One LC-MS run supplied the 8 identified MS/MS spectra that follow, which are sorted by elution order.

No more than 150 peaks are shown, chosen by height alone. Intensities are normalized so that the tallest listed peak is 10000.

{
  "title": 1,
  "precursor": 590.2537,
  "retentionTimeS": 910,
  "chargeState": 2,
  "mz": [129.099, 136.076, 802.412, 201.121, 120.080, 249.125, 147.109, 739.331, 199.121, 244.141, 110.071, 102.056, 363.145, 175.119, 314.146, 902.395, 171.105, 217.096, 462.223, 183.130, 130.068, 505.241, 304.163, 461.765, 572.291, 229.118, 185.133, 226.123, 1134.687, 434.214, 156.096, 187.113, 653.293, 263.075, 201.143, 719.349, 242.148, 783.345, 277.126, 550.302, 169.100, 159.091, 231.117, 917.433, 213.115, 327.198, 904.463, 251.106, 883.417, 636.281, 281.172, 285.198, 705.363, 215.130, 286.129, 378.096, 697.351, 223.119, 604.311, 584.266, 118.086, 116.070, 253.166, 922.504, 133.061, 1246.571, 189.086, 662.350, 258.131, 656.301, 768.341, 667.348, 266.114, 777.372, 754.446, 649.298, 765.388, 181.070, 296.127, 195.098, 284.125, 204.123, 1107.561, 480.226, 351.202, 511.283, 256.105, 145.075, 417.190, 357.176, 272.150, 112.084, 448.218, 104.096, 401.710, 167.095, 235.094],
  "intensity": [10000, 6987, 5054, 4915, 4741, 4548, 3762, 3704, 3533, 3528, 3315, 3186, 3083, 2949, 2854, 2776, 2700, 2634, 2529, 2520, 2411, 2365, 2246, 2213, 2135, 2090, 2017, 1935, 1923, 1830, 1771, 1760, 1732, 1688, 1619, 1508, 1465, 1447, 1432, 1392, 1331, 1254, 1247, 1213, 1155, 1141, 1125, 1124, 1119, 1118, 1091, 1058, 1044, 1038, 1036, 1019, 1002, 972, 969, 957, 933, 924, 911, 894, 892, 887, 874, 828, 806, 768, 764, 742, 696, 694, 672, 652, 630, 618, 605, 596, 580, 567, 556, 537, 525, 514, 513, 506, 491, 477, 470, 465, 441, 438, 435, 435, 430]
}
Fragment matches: y7+ 802.41 | y4+ 505.24 | imm. W 159.09 | y8+ 917.43 | y6+ 705.36 | b3+ 378.10 | y5+ 604.31 | y3+ 448.22 | y7++ 401.71
Call: M(ox)DDPTVGWDK
Confidence in the match: 90%
Precursor error: +1.2 ppm; Intensity explained: 9%; Cleavages seen: 6 of 9

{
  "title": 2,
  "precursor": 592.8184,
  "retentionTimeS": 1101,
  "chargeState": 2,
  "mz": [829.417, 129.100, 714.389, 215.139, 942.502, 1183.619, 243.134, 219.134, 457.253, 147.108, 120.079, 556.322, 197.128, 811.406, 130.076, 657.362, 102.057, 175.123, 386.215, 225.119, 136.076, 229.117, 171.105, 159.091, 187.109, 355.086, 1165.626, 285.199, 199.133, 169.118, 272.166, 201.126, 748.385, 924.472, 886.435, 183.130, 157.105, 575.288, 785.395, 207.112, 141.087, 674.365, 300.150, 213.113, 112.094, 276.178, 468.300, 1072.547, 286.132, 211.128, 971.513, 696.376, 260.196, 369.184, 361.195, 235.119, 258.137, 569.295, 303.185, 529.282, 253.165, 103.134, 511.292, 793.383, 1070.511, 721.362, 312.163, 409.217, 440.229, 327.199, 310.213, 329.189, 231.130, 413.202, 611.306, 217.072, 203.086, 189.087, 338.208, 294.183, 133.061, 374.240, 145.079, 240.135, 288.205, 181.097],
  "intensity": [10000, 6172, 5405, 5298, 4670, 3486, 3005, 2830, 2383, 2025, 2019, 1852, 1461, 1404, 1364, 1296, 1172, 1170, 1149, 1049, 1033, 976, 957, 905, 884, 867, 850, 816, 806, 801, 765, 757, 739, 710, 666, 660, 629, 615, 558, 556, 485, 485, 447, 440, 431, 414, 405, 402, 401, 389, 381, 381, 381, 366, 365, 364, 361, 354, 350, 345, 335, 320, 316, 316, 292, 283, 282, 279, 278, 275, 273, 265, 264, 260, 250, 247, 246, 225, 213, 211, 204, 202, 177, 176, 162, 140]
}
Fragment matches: y9+ 829.42 | y8+ 714.39 | a2+ 215.14 | y10+ 942.50 | b2+ 243.13 | y5+ 457.25 | y6+ 556.32 | y9-H2O+ 811.41 | y7+ 657.36 | y4+ 386.22 | internal ID 229.12 | y8-H2O+ 696.38 | y4-NH3+ 369.18 | y3-NH3+ 312.16 | y5-NH3+ 440.23 | b6-H2O+ 611.31 | b3-H2O+ 338.21
Call: ELIDGTVAGGPR
Confidence in the match: 99%
Precursor error: +2.1 ppm; Intensity explained: 44%; Cleavages seen: 7 of 11

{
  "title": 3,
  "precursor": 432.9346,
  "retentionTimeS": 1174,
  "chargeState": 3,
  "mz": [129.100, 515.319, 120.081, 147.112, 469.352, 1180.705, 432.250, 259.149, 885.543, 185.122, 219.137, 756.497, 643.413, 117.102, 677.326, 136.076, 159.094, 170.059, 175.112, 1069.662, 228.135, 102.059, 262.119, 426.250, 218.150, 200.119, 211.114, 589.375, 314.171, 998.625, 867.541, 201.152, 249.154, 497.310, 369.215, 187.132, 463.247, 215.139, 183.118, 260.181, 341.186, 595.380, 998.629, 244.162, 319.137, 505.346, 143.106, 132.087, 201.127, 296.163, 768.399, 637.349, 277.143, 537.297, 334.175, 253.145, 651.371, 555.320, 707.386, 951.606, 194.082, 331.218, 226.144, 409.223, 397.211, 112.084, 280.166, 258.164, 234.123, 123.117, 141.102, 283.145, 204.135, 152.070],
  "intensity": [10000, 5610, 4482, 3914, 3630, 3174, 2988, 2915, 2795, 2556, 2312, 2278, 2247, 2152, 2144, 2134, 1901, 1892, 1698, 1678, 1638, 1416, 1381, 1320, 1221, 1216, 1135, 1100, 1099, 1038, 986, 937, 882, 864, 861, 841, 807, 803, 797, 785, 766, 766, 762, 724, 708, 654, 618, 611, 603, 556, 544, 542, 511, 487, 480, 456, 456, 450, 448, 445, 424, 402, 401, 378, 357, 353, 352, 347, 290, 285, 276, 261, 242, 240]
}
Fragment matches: y5+ 515.32 | y1+ 147.11 | y11-NH3+ 1180.71 | y8+ 885.54 | y7+ 756.50 | y6+ 643.41 | y10+ 1069.66 | b2+ 228.14 | y2+ 218.15 | internal ALE 314.17 | y9+ 998.63 | y5-H2O+ 497.31 | internal PSLA 369.22 | internal ALE-H2O 296.16 | b6-NH3+ 637.35 | y5++ 258.16
Call: VQALELKPSLAK
Confidence in the match: 99%
Precursor error: +0.5 ppm; Intensity explained: 30%; Cleavages seen: 8 of 11

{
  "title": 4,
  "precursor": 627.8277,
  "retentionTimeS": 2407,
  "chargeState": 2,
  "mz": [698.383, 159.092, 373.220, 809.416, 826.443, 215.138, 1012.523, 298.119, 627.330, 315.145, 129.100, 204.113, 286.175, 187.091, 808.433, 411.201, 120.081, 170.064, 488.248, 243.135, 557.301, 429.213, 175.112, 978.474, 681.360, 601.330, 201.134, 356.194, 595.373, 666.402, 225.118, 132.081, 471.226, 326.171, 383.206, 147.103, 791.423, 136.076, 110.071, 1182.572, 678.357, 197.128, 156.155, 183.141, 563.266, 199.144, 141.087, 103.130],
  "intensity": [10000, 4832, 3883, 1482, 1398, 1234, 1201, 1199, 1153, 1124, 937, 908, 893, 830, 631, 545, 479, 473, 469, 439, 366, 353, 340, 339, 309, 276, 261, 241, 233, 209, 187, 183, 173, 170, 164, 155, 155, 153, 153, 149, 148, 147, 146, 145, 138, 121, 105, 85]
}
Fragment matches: y6+ 698.38 | imm. W 159.09 | y3+ 373.22 | y7-NH3+ 809.42 | y7+ 826.44 | a2+ 215.14 | y8+ 1012.52 | internal WQ 315.15 | y7-H2O+ 808.43 | b3-H2O+ 411.20 | y4+ 488.25 | b2+ 243.14 | b3+ 429.21 | y6-NH3+ 681.36 | y5+ 601.33 | y3-NH3+ 356.19 | internal PID 326.17
Call: ELWQPIDPTR
Confidence in the match: 99%
Precursor error: +0.3 ppm; Intensity explained: 72%; Cleavages seen: 6 of 9

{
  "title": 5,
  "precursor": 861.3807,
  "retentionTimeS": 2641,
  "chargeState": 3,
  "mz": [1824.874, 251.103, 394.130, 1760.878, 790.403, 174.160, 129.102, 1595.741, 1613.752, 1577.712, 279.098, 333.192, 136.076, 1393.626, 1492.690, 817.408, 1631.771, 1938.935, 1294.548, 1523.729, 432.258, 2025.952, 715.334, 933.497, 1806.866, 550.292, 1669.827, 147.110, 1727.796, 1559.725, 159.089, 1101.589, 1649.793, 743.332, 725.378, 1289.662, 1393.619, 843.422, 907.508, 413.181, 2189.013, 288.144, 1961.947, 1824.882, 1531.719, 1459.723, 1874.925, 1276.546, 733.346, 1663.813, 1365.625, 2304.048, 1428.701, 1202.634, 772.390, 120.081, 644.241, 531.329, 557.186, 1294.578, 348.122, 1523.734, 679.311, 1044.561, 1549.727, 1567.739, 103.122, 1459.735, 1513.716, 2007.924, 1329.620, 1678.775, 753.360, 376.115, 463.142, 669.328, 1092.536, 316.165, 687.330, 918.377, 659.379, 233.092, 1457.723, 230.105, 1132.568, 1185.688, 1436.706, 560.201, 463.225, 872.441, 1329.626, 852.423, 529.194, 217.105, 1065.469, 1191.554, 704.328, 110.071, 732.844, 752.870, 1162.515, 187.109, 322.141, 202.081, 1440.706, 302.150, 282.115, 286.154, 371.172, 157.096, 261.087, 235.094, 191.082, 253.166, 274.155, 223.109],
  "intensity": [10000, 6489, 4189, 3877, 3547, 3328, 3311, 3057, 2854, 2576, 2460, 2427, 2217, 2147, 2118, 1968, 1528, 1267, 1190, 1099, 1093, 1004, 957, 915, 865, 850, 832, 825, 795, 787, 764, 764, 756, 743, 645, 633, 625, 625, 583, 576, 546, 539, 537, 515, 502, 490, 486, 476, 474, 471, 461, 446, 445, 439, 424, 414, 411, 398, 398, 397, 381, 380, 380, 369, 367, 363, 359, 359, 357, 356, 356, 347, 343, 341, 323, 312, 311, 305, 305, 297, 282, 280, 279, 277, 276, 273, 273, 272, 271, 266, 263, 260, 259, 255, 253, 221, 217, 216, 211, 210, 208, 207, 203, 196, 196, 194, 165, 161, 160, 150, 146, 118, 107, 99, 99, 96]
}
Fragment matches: y16+ 1824.87 | a2+ 251.10 | b3+ 394.13 | y16-CH4SO+ 1760.88 | y1-H2O+ 129.10 | b2+ 279.10 | y2+ 333.19 | imm. Y 136.08 | y17+ 1938.94 | y13+ 1523.73 | y3+ 432.26 | y18+ 2025.95 | y16-H2O+ 1806.87 | y1+ 147.11 | y15+ 1727.80 | imm. W 159.09 | y9+ 1101.59 | y11+ 1289.66 | y7+ 907.51 | y19+ 2189.01 | y18-CH4SO+ 1961.95 | y17-CH4SO+ 1874.93 | y15-CH4SO+ 1663.81 | y20+ 2304.05 | y10+ 1202.63 | imm. F 120.08 | y4+ 531.33 | b4+ 557.19 | y8+ 1044.56 | y13-CH4SO+ 1459.74 | y18-H2O+ 2007.92 | y13-H2O++ 753.36 | b3-H2O+ 376.12 | y2-NH3+ 316.17 | y5+ 659.38 | y12+ 1436.71 | a4+ 529.19 | imm. H 110.07 | internal SN 202.08 | internal PGF 302.15 | internal VW 286.15 | b2-H2O+ 261.09
Call: DYDYSNPGFSM(ox)STGHFTQVVWK
Confidence in the match: 99%
Precursor error: -0.7 ppm; Intensity explained: 52%; Cleavages seen: 18 of 21

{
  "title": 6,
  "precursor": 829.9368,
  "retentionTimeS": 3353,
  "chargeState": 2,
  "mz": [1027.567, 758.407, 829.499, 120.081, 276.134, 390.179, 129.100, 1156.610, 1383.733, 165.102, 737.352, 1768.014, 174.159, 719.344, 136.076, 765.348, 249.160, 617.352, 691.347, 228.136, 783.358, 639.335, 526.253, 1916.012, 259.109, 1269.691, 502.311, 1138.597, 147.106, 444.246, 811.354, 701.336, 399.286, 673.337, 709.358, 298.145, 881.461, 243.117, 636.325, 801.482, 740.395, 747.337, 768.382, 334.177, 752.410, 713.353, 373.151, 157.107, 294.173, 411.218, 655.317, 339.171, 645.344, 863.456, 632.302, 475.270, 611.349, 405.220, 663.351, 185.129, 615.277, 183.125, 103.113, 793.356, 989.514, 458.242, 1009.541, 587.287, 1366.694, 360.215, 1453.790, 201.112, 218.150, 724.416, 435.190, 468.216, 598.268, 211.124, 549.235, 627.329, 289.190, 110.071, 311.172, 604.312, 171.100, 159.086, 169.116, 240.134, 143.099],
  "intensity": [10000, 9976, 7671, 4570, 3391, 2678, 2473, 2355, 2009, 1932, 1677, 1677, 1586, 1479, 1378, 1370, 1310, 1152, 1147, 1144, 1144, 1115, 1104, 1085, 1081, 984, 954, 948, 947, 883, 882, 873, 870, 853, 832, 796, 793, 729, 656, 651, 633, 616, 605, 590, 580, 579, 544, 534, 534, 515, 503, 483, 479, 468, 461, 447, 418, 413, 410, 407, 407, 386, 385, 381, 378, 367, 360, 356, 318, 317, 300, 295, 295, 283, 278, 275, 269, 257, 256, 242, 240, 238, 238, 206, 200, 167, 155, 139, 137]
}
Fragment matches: y9+ 1027.57 | imm. F 120.08 | b2+ 276.13 | b3+ 390.18 | y10+ 1156.61 | b12+ 1383.73 | y5+ 617.35 | internal PEAIDL 639.34 | internal PEAID 526.25 | b2-NH3+ 259.11 | y11+ 1269.69 | y10-H2O+ 1138.60 | y7+ 801.48 | b3-NH3+ 373.15 | b5+ 632.30 | b5-NH3+ 615.28 | y9-H2O+ 1009.54 | b12-NH3+ 1366.69 | a5+ 604.31
Call: FQNLEPEAIDLLEK
Confidence in the match: 99%
Precursor error: +1.7 ppm; Intensity explained: 35%; Cleavages seen: 7 of 13

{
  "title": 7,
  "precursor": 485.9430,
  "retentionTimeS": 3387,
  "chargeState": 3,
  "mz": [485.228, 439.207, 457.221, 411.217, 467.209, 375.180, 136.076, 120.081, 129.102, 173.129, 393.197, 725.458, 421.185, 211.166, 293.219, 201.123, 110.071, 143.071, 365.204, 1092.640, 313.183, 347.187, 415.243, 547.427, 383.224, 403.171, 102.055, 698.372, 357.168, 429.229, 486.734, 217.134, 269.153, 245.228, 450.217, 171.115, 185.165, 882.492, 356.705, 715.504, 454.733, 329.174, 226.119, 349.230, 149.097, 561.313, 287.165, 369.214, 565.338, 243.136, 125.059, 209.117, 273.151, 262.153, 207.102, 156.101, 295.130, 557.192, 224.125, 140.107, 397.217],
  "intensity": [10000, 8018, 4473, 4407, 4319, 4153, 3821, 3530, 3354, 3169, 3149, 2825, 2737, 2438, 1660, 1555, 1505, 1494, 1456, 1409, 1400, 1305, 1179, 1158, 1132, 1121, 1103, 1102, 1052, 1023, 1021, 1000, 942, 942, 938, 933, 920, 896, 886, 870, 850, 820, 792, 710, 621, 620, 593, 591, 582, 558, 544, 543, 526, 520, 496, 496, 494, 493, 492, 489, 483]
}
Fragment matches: imm. Y 136.08 | a2+ 173.13 | b2+ 201.12 | imm. H 110.07 | y9+ 1092.64 | y5+ 698.37 | y7+ 882.49 | y4+ 561.31 | y2+ 262.15
Call: SLYPLALHWLSR
Confidence in the match: 98%
Precursor error: +2.6 ppm; Intensity explained: 14%; Cleavages seen: 6 of 11

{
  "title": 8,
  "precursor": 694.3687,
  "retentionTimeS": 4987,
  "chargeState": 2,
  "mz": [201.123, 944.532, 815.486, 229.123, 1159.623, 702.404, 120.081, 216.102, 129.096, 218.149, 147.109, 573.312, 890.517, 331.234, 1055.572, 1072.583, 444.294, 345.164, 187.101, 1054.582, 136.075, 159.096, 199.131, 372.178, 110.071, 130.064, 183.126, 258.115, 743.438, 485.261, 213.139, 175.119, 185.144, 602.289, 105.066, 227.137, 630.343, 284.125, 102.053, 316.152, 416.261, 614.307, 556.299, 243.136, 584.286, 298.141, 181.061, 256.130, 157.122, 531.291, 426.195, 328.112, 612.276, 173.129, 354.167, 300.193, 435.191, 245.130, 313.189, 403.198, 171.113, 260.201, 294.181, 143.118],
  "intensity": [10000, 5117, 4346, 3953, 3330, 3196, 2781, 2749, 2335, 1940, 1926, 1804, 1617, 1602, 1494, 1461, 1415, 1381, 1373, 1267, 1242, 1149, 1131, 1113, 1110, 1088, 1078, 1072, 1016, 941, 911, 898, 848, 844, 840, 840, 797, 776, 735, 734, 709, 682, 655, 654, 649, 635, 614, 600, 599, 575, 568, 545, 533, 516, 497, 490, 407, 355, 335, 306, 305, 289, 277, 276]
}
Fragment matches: a2+ 201.12 | y8+ 944.53 | y7+ 815.49 | b2+ 229.12 | y10+ 1159.62 | y6+ 702.40 | y2+ 218.15 | y3+ 331.23 | y9-NH3+ 1055.57 | y9+ 1072.58 | y9-H2O+ 1054.58 | internal EIE 372.18 | internal IEEI 485.26 | b3+ 316.15 | internal EI 243.14 | b3-H2O+ 298.14 | b4-H2O+ 426.20 | internal EIE-H2O 354.17
Call: DLSQEIEEILAK
Confidence in the match: 99%
Precursor error: -1.0 ppm; Intensity explained: 50%; Cleavages seen: 7 of 11

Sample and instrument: enzyme=trypsin.